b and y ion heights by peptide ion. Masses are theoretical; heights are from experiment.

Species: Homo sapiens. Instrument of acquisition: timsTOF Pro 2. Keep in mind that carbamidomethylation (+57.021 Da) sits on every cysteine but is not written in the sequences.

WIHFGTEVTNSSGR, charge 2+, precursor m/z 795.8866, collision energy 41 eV
437.230	1.00 b3
584.298	0.21 b4
720.363	0.50 y7
849.406	0.54 y8
950.454	0.39 y9
970.478	0.42 b8
1007.475	0.25 y10
1154.544	0.33 y11
1272.601	0.47 b11
1291.603	0.09 y12
1359.633	0.38 b12
1416.654	0.33 b13

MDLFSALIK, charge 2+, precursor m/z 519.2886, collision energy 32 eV
247.075	0.53 b2
260.197	0.30 y2
360.159	0.31 b3
373.281	0.34 y3
444.318	0.28 y4
531.350	0.39 y5
678.419	1.00 y6
791.503	0.68 y7
891.464	0.31 b8
906.529	0.32 y8

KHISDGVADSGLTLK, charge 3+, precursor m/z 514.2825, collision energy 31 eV
361.245	0.77 y3
369.201	0.53 b7++
404.719	0.92 b8++
462.233	0.57 b9++
531.350	0.64 y5
581.304	0.49 b5
618.382	1.00 y6
638.326	0.52 b6
638.343	0.67 y13++
641.325	0.53 b13++
733.409	0.09 y7
737.394	0.32 b7
804.446	0.93 y8

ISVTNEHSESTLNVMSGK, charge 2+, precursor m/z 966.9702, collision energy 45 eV
521.275	0.62 y5
849.450	1.00 y8
997.458	0.42 b9
1084.491	0.11 b10
1185.538	0.60 b11
1412.665	0.56 b13

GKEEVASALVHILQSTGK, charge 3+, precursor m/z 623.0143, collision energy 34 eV
315.166	0.45 b3
392.214	0.79 y4
444.209	0.24 b4
520.273	0.30 y5
543.277	0.46 b5
548.330	0.62 y10++
561.301	0.98 b11++
614.314	0.19 b6
617.843	0.20 b12++
633.357	0.60 y6
662.883	0.83 y13++
712.417	0.54 y14++
746.441	0.38 y7
772.384	0.35 b8
776.938	0.68 y15++
841.460	0.63 y16++
883.500	1.00 y8
885.468	0.29 b9
984.536	0.51 b10
1095.652	0.32 y10
1324.758	0.29 y13
1423.827	0.46 y14

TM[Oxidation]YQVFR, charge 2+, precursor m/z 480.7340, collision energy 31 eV
249.090	0.52 b2
322.187	0.38 y2
412.154	0.51 b3
421.256	0.59 y3
540.212	0.77 b4
549.314	0.71 y4
712.378	1.00 y5
859.413	0.24 y6

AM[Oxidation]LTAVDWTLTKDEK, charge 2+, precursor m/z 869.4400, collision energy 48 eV
219.080	0.68 b2
834.457	1.00 y7
1005.471	0.20 b9
1020.536	0.51 y8
1234.631	0.38 y10

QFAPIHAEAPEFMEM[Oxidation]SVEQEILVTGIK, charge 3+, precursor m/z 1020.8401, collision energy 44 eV
260.197	0.35 y2
276.134	0.53 b2
317.218	0.48 y3
418.266	0.47 y4
517.334	0.59 y5
596.293	0.39 b11++
614.861	0.64 y11++
630.419	0.27 y6
658.377	0.07 y12++
669.828	0.34 b12++
694.367	0.41 b6
731.895	0.06 y13++
735.348	0.65 b13++
743.503	0.39 y7
796.416	0.62 y14++
799.869	0.46 b14++
861.936	0.13 y15++
872.545	0.22 y8
873.387	0.33 b15++
894.447	0.46 b8
916.903	0.59 b16++
935.470	0.44 y16++
965.484	0.38 b9
999.992	0.55 y17++
1000.604	0.26 y9
1030.958	0.99 b18++
1048.518	0.99 y18++
1094.988	1.00 b19++
1129.646	0.50 y10
1159.509	0.37 b20++
1191.579	0.44 b11
1228.715	0.16 y11
1315.747	0.60 y12
1322.127	0.25 b23++
1338.648	0.23 b12
1393.193	0.38 y25++
1401.162	0.36 b25++
1462.782	0.17 y13
1469.688	0.12 b13
1591.825	0.40 y14